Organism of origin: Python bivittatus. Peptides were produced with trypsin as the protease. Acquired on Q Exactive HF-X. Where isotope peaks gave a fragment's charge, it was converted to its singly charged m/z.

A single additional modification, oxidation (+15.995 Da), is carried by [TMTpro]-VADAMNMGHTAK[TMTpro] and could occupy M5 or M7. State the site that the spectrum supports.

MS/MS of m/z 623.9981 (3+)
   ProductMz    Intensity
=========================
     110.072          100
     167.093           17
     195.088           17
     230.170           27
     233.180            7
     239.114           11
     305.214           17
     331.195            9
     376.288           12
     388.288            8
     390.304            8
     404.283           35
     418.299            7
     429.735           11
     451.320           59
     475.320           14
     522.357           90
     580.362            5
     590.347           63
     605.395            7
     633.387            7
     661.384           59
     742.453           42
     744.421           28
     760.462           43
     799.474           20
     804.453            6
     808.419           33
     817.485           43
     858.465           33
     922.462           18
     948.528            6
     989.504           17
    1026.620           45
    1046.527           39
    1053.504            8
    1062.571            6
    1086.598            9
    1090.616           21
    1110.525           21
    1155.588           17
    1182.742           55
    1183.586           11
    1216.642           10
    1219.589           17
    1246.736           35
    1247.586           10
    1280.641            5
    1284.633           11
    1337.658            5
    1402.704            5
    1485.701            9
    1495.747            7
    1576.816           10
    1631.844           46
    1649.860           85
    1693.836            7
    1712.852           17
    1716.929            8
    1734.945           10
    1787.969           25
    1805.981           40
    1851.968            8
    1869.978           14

The modification must be on M5, not on M7, to fit b(5) at 808.419, b(6) at 922.462 and y(6) at 948.528. The site turns out to be M5: [TMTpro]-VADAM[Oxidation]NMGHTAK[TMTpro].

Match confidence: 99%
Identified fragments:
110.072 imm. H
167.093 internal GH-28
195.088 internal GH
239.114 internal HT
305.214 intact tag
376.288 a(1)
404.283 b(1)
451.320 y(1)
475.320 b(2)
522.357 y(2)
590.347 b(3)
605.395 y(3)-18
633.387 a(4)
661.384 b(4)
742.453 y(4)-18
744.421 b(5)-64
760.462 y(4)
799.474 y(5)-18
808.419 b(5)
817.485 y(5)
858.465 b(6)-64
922.462 b(6)
948.528 y(6)
989.504 b(7)-64
1046.527 b(8)-64
1053.504 b(7)
1062.571 y(7)
1110.525 b(8)
1183.586 b(9)-64
1216.642 y(9)-64
1219.589 a(9)
1247.586 b(9)
1280.641 y(9)
1284.633 b(10)-64
1402.704 y(11)-64
1869.978 parent